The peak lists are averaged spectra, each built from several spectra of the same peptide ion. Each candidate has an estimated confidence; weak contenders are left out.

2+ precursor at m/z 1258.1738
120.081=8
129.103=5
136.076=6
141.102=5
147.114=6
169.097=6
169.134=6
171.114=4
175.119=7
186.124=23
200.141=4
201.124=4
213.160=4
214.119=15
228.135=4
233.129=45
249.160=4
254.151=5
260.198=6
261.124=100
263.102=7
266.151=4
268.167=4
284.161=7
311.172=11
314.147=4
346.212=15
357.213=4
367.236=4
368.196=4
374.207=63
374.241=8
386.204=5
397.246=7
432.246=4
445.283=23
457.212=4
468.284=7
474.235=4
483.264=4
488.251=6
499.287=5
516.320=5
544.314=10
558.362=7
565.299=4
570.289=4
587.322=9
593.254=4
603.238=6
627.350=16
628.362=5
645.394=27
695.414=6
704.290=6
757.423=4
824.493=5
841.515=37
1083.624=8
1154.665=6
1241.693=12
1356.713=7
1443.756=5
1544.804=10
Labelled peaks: 374.207 is int. PYI, 841.515 is y8, 645.394 is y6, 445.283 is y4, 186.124 is a2, 214.119 is b2, 1241.693 is y13, 311.172 is b3, 544.314 is int. PYIVA, 1544.804 is y16, 587.322 is b5, 374.241 is y3, 1083.624 is y11, 284.161 is int. PVS, 558.362 is y5, 468.284 is int. PVSLA, 1356.713 is y14, 397.246 is int. PVSL, 136.076 is immonium Y, 1154.665 is y12, 260.198 is y2, 147.114 is y1, 628.362 is y6-NH3, 824.493 is y8-NH3, 386.204 is int. SLAN, 129.103 is y1-H2O, 1443.756 is y15, 314.147 is int. AGGQ, 457.212 is b4-NH3, 474.235 is b4, 570.289 is b5-NH3, 266.151 is int. PVS-H2O, 357.213 is y3-NH3, 757.423 is b7
Putative peptide: NVPYIVATITSN[+0.9840]SAGGQPVSLANLK
Match confidence: 99%
Modifications: deamidation on N12
Theoretical neutral mass: 2514.3330 Da
Protein match: Tryptophanase (tnaA, P0A853)

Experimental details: The sample originates from Escherichia coli. Note that fragmentation was by HCD.